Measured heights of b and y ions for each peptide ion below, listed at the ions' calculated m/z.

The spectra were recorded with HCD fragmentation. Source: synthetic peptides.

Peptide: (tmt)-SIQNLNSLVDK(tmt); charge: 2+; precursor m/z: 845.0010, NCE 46
-----
    317.202 [999] b1
    376.276 [509] y1
    430.286 [370] b2
    491.303 [140] y2
    558.345 [380] b3
    590.371 [70] y3
    672.388 [330] b4
    703.455 [30] y4
    785.472 [80] b5
    790.487 [30] y5
    899.515 [80] b6
    904.530 [20] y6
    986.547 [30] b7
-----

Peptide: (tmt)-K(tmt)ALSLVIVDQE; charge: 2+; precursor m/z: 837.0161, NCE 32
-----
    276.119 [50] y2
    391.146 [40] y3
    486.336 [340] b5^2
    490.214 [20] y4
    535.871 [999] b6^2
    587.428 [40] b1
    592.413 [849] b7^2
    603.298 [10] y5
    641.947 [220] b8^2
    658.465 [20] b2
    699.460 [509] b9^2
    763.490 [80] b10^2
    771.549 [30] b3
    858.581 [40] b4
    971.665 [80] b5
    1070.734 [150] b6
    1183.818 [100] b7
    1282.886 [40] b8
    1397.913 [40] b9
-----

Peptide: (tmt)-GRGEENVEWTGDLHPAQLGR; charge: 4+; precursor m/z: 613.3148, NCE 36
-----
    175.119 [30] y1
    232.140 [10] y2
    321.190 [110] y6^2
    345.224 [20] y3
    379.703 [20] b5^2
    389.720 [50] y7^2
    436.725 [30] b6^2
    446.262 [20] y8^2
    473.283 [60] y4
    486.259 [40] b7^2
    544.320 [110] y5
    550.780 [190] b8^2
    582.810 [10] y11^2
    603.962 [30] b14^3
    641.373 [939] y6
    643.820 [90] b9^2
    675.849 [10] y12^2
    694.344 [50] b10^2
    722.855 [40] b11^2
    778.432 [50] y7
    780.368 [999] b12^2
    836.910 [170] b13^2
    872.442 [10] b6
    905.440 [20] b14^2
    971.511 [10] b7
    1063.564 [10] y10
    1100.553 [60] b8
    1559.729 [30] b12
-----

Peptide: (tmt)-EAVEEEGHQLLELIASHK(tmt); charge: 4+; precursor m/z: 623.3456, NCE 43
-----
    257.171 [420] y2^2
    300.687 [170] y3^2
    336.206 [110] y4^2
    359.213 [110] b1
    376.276 [789] y1
    392.748 [40] y5^2
    430.250 [170] b2
    449.290 [20] y6^2
    513.335 [320] y2
    513.811 [20] y7^2
    529.318 [210] b3
    555.767 [320] b8^2
    570.353 [20] y8^2
    600.367 [400] y3
    619.796 [999] b9^2
    658.361 [230] b4
    671.404 [410] y4
    676.338 [599] b10^2
    732.880 [180] b11^2
    784.488 [90] y5
    787.404 [180] b5
    797.402 [270] b12^2
    853.944 [30] b13^2
    897.572 [40] y6
    916.446 [140] b6
    973.468 [330] b7
    1026.615 [30] y7
    1110.526 [60] b8
    1139.699 [20] y8
-----

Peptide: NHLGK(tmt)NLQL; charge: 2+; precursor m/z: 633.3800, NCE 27
-----
    252.109 [999] b2
    260.160 [50] y2
    365.193 [569] b3
    390.240 [120] b5^2
    447.261 [90] b6^2
    503.803 [529] b7^2
    507.829 [100] y7^2
    567.833 [919] b8^2
    576.359 [360] y8^2
    844.545 [70] y5
    901.567 [769] y6
    1006.600 [90] b7
    1014.651 [509] y7
-----

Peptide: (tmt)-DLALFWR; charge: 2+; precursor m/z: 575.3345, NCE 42
-----
    175.119 [589] y1
    345.197 [370] b1
    361.198 [90] y2
    458.281 [300] b2
    508.267 [80] y3
    529.318 [999] b3
    621.351 [70] y4
    642.402 [829] b4
    692.388 [110] y5
    789.471 [250] b5
    805.472 [500] y6
-----

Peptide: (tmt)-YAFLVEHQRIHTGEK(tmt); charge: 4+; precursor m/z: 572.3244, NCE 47
-----
    253.163 [10] y2^2
    376.276 [270] y1
    393.234 [420] b1
    400.727 [10] y5^2
    464.271 [999] b2
    505.318 [80] y2
    535.319 [40] y7^2
    545.300 [10] b7^2
    559.320 [10] y12^3
    562.340 [250] y3
    599.349 [80] y8^2
    609.329 [20] b8^2
    611.339 [989] b3
    663.387 [170] y4
    667.878 [70] y9^2
    687.380 [30] b9^2
    724.423 [360] b4
    732.399 [50] y10^2
    781.934 [30] y11^2
    800.446 [70] y5
    823.492 [70] b5
    913.530 [30] y6
    952.534 [60] b6
-----

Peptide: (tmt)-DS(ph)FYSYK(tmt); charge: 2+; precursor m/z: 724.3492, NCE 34
-----
    345.197 [999] b1
    376.276 [539] y1
    512.195 [110] b2
    539.339 [280] y2
    626.371 [370] y3
    789.434 [220] y4
    822.327 [40] b4
    936.503 [230] y5
-----

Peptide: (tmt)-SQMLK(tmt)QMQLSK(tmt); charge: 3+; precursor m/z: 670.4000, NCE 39
-----
    317.202 [390] b1
    376.276 [629] y1
    445.261 [460] b2
    463.308 [999] y2
    523.825 [450] b5^2
    576.301 [400] b3
    576.392 [480] y3
    587.855 [699] b6^2
    653.375 [380] b7^2
    660.907 [200] y7^2
    689.385 [260] b4
    704.450 [400] y4
    717.404 [480] b8^2
    773.946 [170] b9^2
    782.970 [120] y9^2
    817.462 [120] b10^2
    835.491 [310] y5
    846.999 [100] y10^2
    963.549 [190] y6
    1046.643 [40] b5
    1174.702 [40] b6
    1320.807 [20] y7
    1433.801 [20] b8
-----

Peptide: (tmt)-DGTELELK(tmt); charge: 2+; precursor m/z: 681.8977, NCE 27
-----
    345.197 [749] b1
    376.276 [809] y1
    402.219 [110] b2
    489.360 [719] y2
    503.266 [260] b3
    618.402 [400] y3
    632.309 [629] b4
    731.486 [579] y4
    745.393 [360] b5
    860.529 [260] y5
    874.436 [999] b6
    961.577 [180] y6
    987.520 [460] b7
    1018.598 [639] y7
-----

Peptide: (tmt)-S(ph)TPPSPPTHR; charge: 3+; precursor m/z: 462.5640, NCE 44
-----
    175.119 [779] y1
    255.643 [120] y4^2
    304.169 [160] y5^2
    312.178 [140] y2
    397.169 [170] b1
    413.226 [150] y3
    498.216 [260] b2
    510.278 [999] y4
    607.331 [380] y5
    694.363 [90] y6
    791.416 [80] y7
-----

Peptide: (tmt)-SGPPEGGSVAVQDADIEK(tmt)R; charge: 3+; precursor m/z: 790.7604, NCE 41
-----
    175.119 [699] y1
    266.692 [789] y2^2
    317.202 [529] b1
    374.224 [839] b2
    387.755 [999] y4^2
    471.276 [310] b3
    480.787 [929] y6^2
    532.377 [529] y2
    651.864 [120] y9^2
    687.383 [140] y10^2
    697.372 [639] b5
    774.503 [490] y4
    811.415 [370] b7
    837.455 [150] y14^2
    898.447 [909] b8
    950.502 [160] y16^2
    960.568 [639] y6
    997.515 [320] b9
    999.029 [150] y17^2
    1068.552 [569] b10
    1075.594 [140] y7
    1167.621 [100] b11
    1203.653 [140] y8
    1373.759 [130] y10
-----

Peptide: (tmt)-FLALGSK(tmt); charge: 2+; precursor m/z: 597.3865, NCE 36
-----
    376.276 [250] y1
    377.239 [999] b1
    463.308 [240] y2
    490.323 [749] b2
    520.329 [919] y3
    561.360 [899] b3
    633.413 [609] y4
    674.444 [380] b4
    704.450 [679] y5
    731.465 [150] b5
    817.534 [500] y6
-----

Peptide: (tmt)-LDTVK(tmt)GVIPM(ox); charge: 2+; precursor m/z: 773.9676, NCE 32
-----
    166.053 [20] y1
    263.106 [210] y2
    343.254 [30] b1
    376.190 [20] y3
    458.281 [60] b2
    508.331 [30] b5^2
    536.842 [50] b6^2
    559.329 [10] b3
    586.376 [470] b7^2
    642.918 [999] b8^2
    658.397 [20] b4
    691.445 [30] b9^2
    1015.655 [30] b5
    1072.677 [30] b6
    1089.654 [20] y8
    1171.745 [130] b7
    1204.681 [20] y9
    1284.829 [210] b8
-----